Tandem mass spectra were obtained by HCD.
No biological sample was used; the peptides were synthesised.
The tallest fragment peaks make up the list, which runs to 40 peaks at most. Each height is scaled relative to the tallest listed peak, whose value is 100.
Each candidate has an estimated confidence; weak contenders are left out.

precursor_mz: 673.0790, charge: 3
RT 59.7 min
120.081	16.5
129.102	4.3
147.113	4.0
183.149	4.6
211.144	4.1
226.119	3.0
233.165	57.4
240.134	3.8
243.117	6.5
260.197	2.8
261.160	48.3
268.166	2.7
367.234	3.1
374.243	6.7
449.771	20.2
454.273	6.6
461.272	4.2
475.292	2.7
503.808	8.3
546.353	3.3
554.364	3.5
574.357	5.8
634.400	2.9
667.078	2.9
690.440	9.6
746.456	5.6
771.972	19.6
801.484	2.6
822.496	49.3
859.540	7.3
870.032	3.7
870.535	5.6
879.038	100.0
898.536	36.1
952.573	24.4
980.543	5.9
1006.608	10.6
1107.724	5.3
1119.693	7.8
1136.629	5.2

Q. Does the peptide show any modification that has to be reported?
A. Nope.

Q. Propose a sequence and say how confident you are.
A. IFLTYIRVIPQVLSNLK
ID confidence: 0.99

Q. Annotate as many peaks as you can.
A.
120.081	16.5 immonium F
129.102	4.3 y1-H2O
147.113	4.0 y1
183.149	4.6 IP-CO internal
211.144	4.1 IP internal
226.119	3.0 PQ internal
233.165	57.4 a2
240.134	3.8 unknown
243.117	6.5 unknown
260.197	2.8 y2
261.160	48.3 b2
268.166	2.7 unknown
367.234	3.1 unknown
374.243	6.7 b3
449.771	20.2 y8²⁺
454.273	6.6 b7²⁺
461.272	4.2 y4
475.292	2.7 b4
503.808	8.3 b8²⁺
546.353	3.3 unknown
554.364	3.5 unknown
574.357	5.8 y5
634.400	2.9 unknown
667.078	2.9 p-H2O³⁺
690.440	9.6 y12²⁺
746.456	5.6 unknown
771.972	19.6 y13²⁺
801.484	2.6 y7
822.496	49.3 b14²⁺
859.540	7.3 unknown
870.032	3.7 y15-H2O²⁺
870.535	5.6 y15-H2O²⁺ M+1
879.038	100.0 y15²⁺
898.536	36.1 y8
952.573	24.4 y16²⁺
980.543	5.9 unknown
1006.608	10.6 b8
1107.724	5.3 unknown
1119.693	7.8 b9
1136.629	5.2 unknown

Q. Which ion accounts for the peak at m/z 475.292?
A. Peak m/z 475.292 -> b4: the first 4 residues (IFLT), charge 1+.

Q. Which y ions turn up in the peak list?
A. y1, y2, y4, y5, y7, y8, y12, y13, y15 and y16.

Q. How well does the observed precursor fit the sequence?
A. m/z calculated: 673.0785. Resulting error: +0.8 ppm.